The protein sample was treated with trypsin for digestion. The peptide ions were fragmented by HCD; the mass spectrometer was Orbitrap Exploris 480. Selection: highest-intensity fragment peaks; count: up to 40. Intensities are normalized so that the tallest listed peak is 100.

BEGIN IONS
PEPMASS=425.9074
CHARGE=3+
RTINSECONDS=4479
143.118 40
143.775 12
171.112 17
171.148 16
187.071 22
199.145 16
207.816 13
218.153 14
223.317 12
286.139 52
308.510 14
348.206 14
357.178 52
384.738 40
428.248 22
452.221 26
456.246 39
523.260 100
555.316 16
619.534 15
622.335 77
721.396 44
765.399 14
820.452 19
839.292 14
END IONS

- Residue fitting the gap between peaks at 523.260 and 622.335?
  With a residue mass of 99.068, valine (V) matches the gap of 99.075.

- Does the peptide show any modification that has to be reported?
  No modification to report.

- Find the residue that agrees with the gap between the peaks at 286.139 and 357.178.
  Here the gap is 71.039, a match for alanine (A) with its residue mass of 71.037.

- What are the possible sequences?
  AVDAVVVVANYR
Confidence: 0.99

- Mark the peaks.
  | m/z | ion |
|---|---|
| 143.12 | a2 |
| 171.11 | b2 |
| 171.15 | int(VV-28) |
| 187.07 | int(DA) |
| 199.15 | int(VV) |
| 286.14 | b3 |
| 357.18 | b4 |
| 428.25 | a5 |
| 452.22 | y3 |
| 456.25 | b5 |
| 523.26 | y4 |
| 555.32 | b6 |
| 622.34 | y5 |
| 721.40 | y6 |
| 820.45 | y7 |

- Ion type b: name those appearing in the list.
  b2, b3, b4, b5 and b6.

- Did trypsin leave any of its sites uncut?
  There are none.

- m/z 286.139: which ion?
  m/z 286.139 is assigned as b3, that is, the first 3 residues (AVD), charge 1+.